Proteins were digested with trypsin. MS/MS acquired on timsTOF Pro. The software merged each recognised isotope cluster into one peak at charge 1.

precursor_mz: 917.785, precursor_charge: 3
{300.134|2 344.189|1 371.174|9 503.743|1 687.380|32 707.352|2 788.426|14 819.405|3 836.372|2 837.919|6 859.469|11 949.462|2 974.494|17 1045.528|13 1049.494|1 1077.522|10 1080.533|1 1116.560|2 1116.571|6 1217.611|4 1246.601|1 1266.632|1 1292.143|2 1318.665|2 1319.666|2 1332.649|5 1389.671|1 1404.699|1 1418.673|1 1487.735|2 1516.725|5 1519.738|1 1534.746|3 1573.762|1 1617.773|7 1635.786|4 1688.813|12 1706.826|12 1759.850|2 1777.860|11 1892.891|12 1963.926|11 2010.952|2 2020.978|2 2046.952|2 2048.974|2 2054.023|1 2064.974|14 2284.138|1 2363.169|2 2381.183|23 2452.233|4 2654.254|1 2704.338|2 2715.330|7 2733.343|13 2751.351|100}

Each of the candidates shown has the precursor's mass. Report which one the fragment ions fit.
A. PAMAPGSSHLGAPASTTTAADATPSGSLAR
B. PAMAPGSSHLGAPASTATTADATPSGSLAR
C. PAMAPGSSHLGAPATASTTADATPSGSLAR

A; PAMAPGSSHLGAPASTTTAADATPSGSLAR. Matching b and y ions: 29 for A, 25 for B and 23 for C.

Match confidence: firm, 99%
Peak annotations: 300.13 b3, 344.19 y7++, 371.17 b4, 503.74 b11++, 687.38 y7, 788.43 y8, 836.37 b9, 837.92 y18++, 859.47 y9, 949.46 b10, 974.49 y10, 1045.53 y11, 1077.52 b12, 1116.56 y12, 1217.61 y13, 1292.14 y28++, 1318.67 y14, 1319.67 y14 13C, 1332.65 b15, 1516.73 b17-H2O, 1534.75 b17, 1617.77 b18-H2O, 1635.79 b18, 1688.81 b19-H2O, 1706.83 b19, 1759.85 b20-H2O, 1777.86 b20, 1892.89 b21, 1963.93 b22, 2046.95 b23-H2O, 2064.97 b23, 2284.14 y25, 2363.17 y26-H2O, 2381.18 y26, 2452.23 y27, 2654.25 y29, 2751.35 p